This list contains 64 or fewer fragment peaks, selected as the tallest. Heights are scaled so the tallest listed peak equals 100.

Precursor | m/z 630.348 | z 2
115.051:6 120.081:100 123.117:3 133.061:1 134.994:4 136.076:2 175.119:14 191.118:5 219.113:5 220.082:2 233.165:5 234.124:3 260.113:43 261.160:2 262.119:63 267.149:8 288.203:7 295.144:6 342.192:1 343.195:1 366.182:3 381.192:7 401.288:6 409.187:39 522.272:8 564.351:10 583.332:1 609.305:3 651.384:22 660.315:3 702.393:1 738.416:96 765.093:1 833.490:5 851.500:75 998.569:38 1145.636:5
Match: [+43.0058]-AFFLSSYLIR (prob. 90%)
Theoretical neutral mass: 1258.6710 Da
Backbone bonds with an ion: 9 of 9
Protein: Zinc finger protein 623 (ZNF623, O75123)
Location: 383-392
Order taken from the database: none
Assignments: b1 115.051, F immonium 120.081, Y immonium 136.076, y1 175.119, FL-CO internal 233.165, a2 234.124, FL internal 261.160, b2 262.119, FF-CO internal 267.149, y2 288.203, FF internal 295.144, a3 381.192, y3 401.288, b3 409.187, b4 522.272, y4 564.351, b5 609.305, y5 651.384, y6 738.416, y7-H2O 833.490, y7 851.500, y8 998.569, y9 1145.636

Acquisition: This sample is of Homo sapiens origin. The sample: strain: U2OS; material: cells; method: Q Exactive HF; fraction: F6. Protein digestion was performed with trypsin. The experiment used HCD for fragmentation.